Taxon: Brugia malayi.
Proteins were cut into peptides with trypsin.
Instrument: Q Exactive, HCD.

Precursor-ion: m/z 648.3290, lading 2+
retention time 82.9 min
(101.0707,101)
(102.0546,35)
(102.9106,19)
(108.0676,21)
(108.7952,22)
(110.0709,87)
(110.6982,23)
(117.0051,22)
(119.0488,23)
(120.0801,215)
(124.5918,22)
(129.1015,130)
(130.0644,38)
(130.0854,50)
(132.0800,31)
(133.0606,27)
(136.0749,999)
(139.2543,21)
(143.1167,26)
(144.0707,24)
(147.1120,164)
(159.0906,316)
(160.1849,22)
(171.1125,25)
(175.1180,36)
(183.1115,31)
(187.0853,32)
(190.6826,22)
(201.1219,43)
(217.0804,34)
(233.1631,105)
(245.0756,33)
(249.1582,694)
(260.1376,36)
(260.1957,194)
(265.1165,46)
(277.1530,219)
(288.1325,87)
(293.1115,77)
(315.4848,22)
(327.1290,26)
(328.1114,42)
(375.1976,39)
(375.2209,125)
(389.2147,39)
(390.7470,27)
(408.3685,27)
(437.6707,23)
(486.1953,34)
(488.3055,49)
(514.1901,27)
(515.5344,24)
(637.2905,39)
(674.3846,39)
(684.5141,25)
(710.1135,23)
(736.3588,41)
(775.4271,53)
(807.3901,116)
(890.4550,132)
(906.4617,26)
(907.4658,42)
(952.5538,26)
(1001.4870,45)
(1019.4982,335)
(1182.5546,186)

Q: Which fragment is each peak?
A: 102.0546 Imm-E; 129.1015 y1-H2O; 130.0854 y1-NH3; 136.0749 Imm-Y; 147.1120 y1; 159.0906 Imm-W; 217.0804 int(DT); 245.0756 int(ED); 249.1582 a2; 260.1376 int(TW-CO); 260.1957 y2; 265.1165 int(YE-CO); 277.1530 b2; 288.1325 int(TW); 293.1115 int(YE); 375.2209 y3; 488.3055 y4; 674.3846 y5; 775.4271 y6; 890.4550 y7; 1001.4870 y8-H2O; 1019.4982 y8; 1182.5546 y9

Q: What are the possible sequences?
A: IYEDTWIDLK, 99%

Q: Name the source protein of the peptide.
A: Bm7438 (Bm7438, A0A0K0JSF1), residues 177 to 186 (not unique: other genes encoding it, 1).

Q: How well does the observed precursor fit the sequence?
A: The calculated value is m/z 648.3295, and the resulting error is -0.8 ppm.

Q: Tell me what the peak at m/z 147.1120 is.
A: The peak at m/z 147.1120 belongs to y1, i.e. the last residue (K), charge 1+.